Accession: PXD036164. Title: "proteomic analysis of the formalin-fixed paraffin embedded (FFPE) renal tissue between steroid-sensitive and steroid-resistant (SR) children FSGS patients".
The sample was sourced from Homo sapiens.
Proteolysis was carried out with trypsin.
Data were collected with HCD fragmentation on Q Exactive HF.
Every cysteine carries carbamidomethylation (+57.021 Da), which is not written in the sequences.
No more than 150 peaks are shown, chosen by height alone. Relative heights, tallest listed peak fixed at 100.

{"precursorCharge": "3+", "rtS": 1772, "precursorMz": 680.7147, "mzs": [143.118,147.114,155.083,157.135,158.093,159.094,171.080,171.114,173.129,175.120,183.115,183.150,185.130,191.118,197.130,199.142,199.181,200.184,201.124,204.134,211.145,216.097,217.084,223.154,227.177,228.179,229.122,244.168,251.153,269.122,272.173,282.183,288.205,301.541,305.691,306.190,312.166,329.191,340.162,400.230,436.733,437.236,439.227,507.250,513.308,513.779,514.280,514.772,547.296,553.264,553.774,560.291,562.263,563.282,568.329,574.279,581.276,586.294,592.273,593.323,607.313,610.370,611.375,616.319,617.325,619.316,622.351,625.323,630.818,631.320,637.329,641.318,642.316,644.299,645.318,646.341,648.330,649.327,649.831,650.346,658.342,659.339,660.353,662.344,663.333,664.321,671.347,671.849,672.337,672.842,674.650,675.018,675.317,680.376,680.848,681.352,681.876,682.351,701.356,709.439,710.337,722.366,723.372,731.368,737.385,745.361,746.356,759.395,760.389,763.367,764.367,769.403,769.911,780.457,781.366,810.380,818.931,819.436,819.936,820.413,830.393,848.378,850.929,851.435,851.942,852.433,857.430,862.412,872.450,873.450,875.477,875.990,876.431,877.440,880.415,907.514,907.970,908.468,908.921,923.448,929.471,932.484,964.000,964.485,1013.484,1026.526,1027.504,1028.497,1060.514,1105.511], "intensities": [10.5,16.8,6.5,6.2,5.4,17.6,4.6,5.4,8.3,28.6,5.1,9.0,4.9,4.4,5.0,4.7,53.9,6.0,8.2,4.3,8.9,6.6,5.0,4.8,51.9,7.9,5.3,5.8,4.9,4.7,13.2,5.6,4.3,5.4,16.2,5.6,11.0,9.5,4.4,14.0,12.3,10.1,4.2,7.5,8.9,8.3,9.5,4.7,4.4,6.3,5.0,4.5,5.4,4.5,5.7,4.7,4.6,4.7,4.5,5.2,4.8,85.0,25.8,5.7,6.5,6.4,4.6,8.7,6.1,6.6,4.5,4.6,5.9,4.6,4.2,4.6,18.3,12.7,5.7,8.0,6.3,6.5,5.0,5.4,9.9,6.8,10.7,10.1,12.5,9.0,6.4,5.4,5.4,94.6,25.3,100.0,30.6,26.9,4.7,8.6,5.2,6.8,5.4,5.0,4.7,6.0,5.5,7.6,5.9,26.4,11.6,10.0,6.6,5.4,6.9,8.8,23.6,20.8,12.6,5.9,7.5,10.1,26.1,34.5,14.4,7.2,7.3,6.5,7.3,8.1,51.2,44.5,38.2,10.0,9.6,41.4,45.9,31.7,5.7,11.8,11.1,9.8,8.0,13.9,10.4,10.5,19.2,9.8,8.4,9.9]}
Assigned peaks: 610.370 [y6] | 199.181 [a2] | 227.177 [b2] | 851.435 [y15 2+ isotope] | 175.120 [y1] | 850.929 [y15 2+] | 611.375 [y6 isotope] | 818.931 [y15-CH4SO 2+] | 819.436 [y15-CH4SO 2+ isotope] | 305.691 [y6 2+] | 851.942 [y15 2+ 2nd isotope] | 400.230 [y4] | 819.936 [y15-CH4SO 2+ 2nd isotope] | 312.166 [y3-NH3] | 769.403 [y14 2+] | 329.191 [y3] | 513.308 [y5] | 625.323 [y12-H2O 2+] | 709.439 [y7] | 964.000 [y17 2+] | 228.179 [b2 isotope] | 769.911 [y14 2+ isotope] | 631.320 [b10 2+ isotope] | 630.818 [b10 2+] | 200.184 [a2 isotope] | 282.183 [PLA internal] | 306.190 [y6 2+ isotope] | 158.093 [y1-NH3] | 780.457 [y8] | 675.018 [parent-NH3 3+] | 547.296 [IYNR internal]
Shortlist:
1. ILIYNRPNM(ox)EAVPLAPGR (prob. 99%)
Chemical formula: C91H150N26O25S; Matched intensity: 29%; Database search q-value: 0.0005; Organism: Homo sapiens; Residues the ladder does not order: N5-E10, P16-G17